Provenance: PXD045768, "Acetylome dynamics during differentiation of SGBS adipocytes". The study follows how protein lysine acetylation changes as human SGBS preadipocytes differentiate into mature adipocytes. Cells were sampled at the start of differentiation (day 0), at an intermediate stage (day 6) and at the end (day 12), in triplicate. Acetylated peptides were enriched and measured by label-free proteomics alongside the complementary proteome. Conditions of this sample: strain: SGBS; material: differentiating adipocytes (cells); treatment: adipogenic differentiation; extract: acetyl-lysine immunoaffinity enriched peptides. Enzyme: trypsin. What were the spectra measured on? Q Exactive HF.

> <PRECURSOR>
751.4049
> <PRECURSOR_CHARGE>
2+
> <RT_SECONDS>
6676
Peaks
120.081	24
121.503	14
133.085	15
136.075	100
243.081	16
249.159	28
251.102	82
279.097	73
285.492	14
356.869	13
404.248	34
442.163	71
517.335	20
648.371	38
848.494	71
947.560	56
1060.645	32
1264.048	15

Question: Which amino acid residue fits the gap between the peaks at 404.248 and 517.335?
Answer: Delta = 113.087; match: leucine or isoleucine (L/I) (residue mass 113.084).

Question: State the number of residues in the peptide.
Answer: It contains 13 residues.

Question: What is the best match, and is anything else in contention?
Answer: DYYLVTVMLSGIK
Probability correct: 0.99

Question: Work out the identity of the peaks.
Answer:
* 136.075 = Imm-Y
* 251.102 = a2
* 279.097 = b2
* 442.163 = b3
* 848.494 = y8
* 947.560 = y9
* 648.371 = y6
* 404.248 = y4
* 1060.645 = y10
* 517.335 = y5

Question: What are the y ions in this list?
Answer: y4, y5, y6, y8, y9 and y10.

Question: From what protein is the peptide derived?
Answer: Staphylococcal nuclease domain-containing protein 1 (SND1, Q7KZF4), residues 215 to 227.

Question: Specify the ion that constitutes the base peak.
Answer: The peak at m/z 136.075 is the ion Imm-Y, which here means the immonium ion of tyrosine.